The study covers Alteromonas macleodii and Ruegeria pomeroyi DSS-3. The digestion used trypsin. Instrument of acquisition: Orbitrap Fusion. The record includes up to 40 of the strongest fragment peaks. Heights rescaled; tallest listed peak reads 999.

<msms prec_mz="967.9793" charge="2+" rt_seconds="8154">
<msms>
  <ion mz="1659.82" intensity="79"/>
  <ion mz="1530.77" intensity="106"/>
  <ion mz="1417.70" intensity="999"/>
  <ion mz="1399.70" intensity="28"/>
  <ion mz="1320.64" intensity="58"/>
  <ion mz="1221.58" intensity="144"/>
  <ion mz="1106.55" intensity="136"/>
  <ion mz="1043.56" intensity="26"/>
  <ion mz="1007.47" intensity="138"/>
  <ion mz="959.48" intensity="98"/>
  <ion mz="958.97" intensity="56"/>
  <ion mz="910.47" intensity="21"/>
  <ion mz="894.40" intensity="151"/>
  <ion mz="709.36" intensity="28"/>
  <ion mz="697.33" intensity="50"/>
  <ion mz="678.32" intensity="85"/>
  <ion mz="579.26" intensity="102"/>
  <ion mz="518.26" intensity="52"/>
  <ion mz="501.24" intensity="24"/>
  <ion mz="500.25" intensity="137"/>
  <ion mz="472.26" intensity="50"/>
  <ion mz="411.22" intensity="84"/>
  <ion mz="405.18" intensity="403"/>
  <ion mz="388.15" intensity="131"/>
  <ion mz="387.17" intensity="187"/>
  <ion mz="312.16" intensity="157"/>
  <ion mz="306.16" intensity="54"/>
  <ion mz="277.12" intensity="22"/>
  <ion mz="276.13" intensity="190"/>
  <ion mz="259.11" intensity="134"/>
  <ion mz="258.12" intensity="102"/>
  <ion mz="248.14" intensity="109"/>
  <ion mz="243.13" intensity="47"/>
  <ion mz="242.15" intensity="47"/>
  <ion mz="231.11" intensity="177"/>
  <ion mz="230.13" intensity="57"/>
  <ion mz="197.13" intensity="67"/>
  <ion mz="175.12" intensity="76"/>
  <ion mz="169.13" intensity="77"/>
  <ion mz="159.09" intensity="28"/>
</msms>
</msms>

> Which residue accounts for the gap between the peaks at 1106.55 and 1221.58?
Observed difference: 115.03. Matching residue: aspartate (D). Residue mass: 115.03.

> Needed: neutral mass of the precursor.
Taking the proton mass 1.00728 off the m/z and then multiplying by 2 gives 1933.944 Da.

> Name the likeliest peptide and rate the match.
1. QFELPVDVISEVGSEMR (prob. 99%)

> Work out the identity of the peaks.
{"int. PV-CO": 169.13, "y1+": 175.12, "int. PV": 197.13, "int. EL": 243.13, "a2+": 248.14, "b2-H2O+": 258.12, "b2-NH3+": 259.11, "b2+": 276.13, "y2+": 306.16, "int. PVD": 312.16, "b3-H2O+": 387.17, "b3-NH3+": 388.15, "b3+": 405.18, "int. PVDV": 411.22, "b4-H2O+": 500.25, "b4-NH3+": 501.24, "b4+": 518.26, "y5+": 579.26, "y6+": 678.32, "y13++": 709.36, "y8+": 894.40, "b8-H2O+": 910.47, "prec-H2O++": 958.97, "prec-NH3++": 959.48, "y9+": 1007.47, "y10+": 1106.55, "y11+": 1221.58, "y12+": 1320.64, "y13-H2O+": 1399.70, "y13+": 1417.70, "y14+": 1530.77, "y15+": 1659.82}

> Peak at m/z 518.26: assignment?
m/z 518.26 represents b4+, namely the first 4 residues (QFEL), charge 1+.

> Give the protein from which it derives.
Glutamine--fructose-6-phosphate aminotransferase [isomerizing] (glmS, Q5LL87, Ruegeria pomeroyi), residues 316 to 332.

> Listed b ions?
b2, b3 and b4.

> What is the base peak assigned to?
The ion y13+ accounts for m/z 1417.70: the last 13 residues (PVDVISEVGSEMR), charge 1+.